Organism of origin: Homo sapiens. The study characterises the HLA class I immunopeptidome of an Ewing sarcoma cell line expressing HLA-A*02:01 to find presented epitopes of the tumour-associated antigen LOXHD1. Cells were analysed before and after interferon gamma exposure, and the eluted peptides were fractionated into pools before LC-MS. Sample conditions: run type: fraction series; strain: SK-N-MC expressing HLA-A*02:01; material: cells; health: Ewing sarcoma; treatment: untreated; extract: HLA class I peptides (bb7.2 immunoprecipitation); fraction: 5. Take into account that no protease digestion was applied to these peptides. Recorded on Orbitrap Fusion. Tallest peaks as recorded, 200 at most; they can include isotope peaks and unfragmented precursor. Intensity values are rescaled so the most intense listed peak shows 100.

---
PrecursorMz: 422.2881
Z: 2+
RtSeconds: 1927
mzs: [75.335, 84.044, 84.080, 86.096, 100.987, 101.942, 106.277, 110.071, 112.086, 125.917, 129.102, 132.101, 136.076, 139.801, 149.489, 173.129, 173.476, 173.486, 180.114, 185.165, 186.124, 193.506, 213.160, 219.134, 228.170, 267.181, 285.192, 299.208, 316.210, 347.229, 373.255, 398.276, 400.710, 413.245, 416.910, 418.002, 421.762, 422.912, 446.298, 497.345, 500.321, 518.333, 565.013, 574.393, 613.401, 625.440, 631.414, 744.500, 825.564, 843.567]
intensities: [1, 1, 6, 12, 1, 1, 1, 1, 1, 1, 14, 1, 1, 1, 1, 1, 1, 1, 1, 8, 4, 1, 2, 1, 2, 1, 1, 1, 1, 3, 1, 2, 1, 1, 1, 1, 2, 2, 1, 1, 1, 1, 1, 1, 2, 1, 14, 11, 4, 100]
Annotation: 132.101 -> y1+ | 219.134 -> y2+ | 347.229 -> y3+ | 446.298 -> y4+ | 574.393 -> y5+ | 631.414 -> y6+ | 316.210 -> y6++ | 744.500 -> y7+ | 213.160 -> b2+ | 398.276 -> b4+ | 497.345 -> b5+ | 625.440 -> b6+ | 613.401 -> y6-H2O+ | 185.165 -> a2+ | 843.567 -> parent+ | 285.192 -> internal GKV | 299.208 -> internal LGK | 84.080 -> K-NH3 immonium | 86.096 -> L/I immonium
Best match: VLGKVKSL (99%)
Elemental formula: C39H74N10O10 | Calculated mass: 842.5589 Da | Error: +3.2 ppm | Explained intensity: 80% | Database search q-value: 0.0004 | Protein: Arrestin domain-containing protein 3 (ARRDC3, Q96B67) | Position in protein: 2-9 | Species: Homo sapiens | Precursor neutral mass: 842.562 Da | Stretches of unproven order: none